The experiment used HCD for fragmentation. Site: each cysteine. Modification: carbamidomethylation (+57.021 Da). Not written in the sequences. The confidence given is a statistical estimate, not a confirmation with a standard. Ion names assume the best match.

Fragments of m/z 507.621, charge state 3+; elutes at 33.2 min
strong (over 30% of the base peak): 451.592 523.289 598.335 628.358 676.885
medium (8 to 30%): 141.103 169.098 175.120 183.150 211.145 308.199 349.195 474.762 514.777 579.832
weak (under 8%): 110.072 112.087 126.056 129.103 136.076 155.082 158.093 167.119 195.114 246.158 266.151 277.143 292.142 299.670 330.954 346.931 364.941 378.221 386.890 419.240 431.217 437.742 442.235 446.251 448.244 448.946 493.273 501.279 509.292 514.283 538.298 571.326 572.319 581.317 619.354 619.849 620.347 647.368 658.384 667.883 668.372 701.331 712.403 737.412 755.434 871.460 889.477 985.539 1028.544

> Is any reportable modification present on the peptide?
No, nothing to report.

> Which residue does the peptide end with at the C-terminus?
Arginine, i.e. R.

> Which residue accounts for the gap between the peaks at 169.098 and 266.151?
A gap of 97.053 fits proline (P), residue mass 97.053.

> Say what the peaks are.
175.120 is y1 +R; 246.158 is y2 +A; 501.279 is y5 +PGT; 598.335 is y6 +P; 299.670 is y6++; 446.251 is y8++ +HR; 474.762 is y9++ +G; 523.289 is y10++ +P; 579.832 is y11++ +L; 628.358 is y12++ +P; 419.240 is y12+++; 676.885 is y13++ +P; 451.592 is y13+++; 712.403 is y14++ +A; 169.098 is b2 +PA; 266.151 is b3 +P; 158.093 is y1-NH3; 737.412 is y7-NH3; 437.742 is y8-NH3++; 1028.544 is y10-NH3; 514.283 is y10-H2O++; 514.777 is y10-NH3++; 619.354 is y12-H2O++; 619.849 is y12-NH3++; 667.883 is y13-H2O++; 668.372 is y13-NH3++; 141.103 is a2; 155.082 is PG internal; 167.119 is PP-CO internal; 183.150 is PL-CO internal; 195.114 is PP internal; 211.145 is PL internal; 292.142 is PGH internal; 308.199 is PPL internal; 448.244 is PGHR internal; 658.384 is PLPGHR internal; 110.072 is imm H; 112.087 is imm R-NH3; 620.347 is y12-NH3++ isotope

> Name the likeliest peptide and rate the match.
PAPPLPGHRPPGTAR
Assignment confidence: 99%